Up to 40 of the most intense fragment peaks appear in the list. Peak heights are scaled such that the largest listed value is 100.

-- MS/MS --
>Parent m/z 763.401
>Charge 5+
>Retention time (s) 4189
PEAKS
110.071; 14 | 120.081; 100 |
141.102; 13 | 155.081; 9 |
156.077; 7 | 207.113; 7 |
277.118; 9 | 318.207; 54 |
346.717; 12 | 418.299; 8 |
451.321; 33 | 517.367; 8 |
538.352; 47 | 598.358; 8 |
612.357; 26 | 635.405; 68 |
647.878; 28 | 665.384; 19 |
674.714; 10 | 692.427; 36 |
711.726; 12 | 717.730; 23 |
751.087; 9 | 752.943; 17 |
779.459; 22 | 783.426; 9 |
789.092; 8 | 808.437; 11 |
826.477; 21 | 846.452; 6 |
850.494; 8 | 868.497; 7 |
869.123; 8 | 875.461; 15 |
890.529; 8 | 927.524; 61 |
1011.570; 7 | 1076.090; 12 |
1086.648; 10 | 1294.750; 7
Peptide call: [TMTpro]-LVSQTGPVHAPIFTM[Oxidation]SVEVDGNSFEASGPSK[TMTpro]
Match probability: 90%
Not ruled out: none
Modifications: a TMTpro tag on the N-terminus, oxidation on M15 and a TMTpro tag on K31
Elemental formula: C156[13C]14H268N38[15N]4O54S
Backbone bonds with an ion: 14 of 30
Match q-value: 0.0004
Protein: Interleukin enhancer-binding factor 3 (ILF3, Q12906)
Position in protein: 420-450
Taxon: Homo sapiens
Order taken from the database: S3-G6, P7-V8, P11-I12, T14-E25
Peak assignments: 120.081 immonium F | 635.405 y3 | 318.207 y3²⁺ | 538.352 y2 | 692.427 y4 | 451.321 y1 | 647.878 b10²⁺ | 612.357 b9²⁺ | 779.459 y5 | 826.477 b13²⁺ | 752.943 b12²⁺ | 110.071 immonium H | 346.717 y4²⁺ | 1086.648 b8 | 277.118 internal FE | 155.081 internal GP | 850.494 y6 | 890.529 b6 | 517.367 b2 | 418.299 b1 | 1294.750 b10 | 868.497 b14-NH3²⁺

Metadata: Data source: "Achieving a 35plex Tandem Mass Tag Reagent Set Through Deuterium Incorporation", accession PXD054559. Biological source: Homo sapiens. Sample details: material: cells. The digestion used trypsin. Fragmentation by HCD.